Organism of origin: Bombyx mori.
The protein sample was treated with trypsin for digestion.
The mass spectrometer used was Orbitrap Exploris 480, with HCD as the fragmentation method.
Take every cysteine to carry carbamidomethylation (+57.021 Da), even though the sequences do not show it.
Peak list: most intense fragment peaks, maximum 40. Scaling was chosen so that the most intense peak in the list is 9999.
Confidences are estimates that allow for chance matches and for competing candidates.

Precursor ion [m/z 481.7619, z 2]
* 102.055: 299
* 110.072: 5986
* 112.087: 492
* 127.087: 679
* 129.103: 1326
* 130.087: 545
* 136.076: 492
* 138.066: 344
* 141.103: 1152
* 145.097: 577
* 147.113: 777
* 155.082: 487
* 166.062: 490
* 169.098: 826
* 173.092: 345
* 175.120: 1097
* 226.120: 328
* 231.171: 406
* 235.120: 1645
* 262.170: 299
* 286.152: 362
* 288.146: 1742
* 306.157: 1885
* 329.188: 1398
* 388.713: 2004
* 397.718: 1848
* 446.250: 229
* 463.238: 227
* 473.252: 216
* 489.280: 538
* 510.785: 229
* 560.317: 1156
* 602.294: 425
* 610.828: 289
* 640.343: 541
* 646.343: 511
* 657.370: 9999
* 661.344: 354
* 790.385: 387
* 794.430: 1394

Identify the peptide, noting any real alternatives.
{"APHPALSNR": "near certain, 99%"}

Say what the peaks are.
110.072,immonium H
112.087,immonium R-17
141.103,a2
169.098,b2
175.120,y1
235.120,int PH
288.146,b3-18
306.157,b3
329.188,y6^2+
388.713,y7-18^2+
397.718,y7^2+
473.252,parent-17^2+
489.280,y4
560.317,y5
640.343,y6-17
657.370,y6
794.430,y7

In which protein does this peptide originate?
N-acetylneuraminate lyase (A0A8R2R6R7), residues 282 to 290.

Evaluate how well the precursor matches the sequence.
Compared with the calculated m/z (481.7620), the error amounts to -0.1 ppm.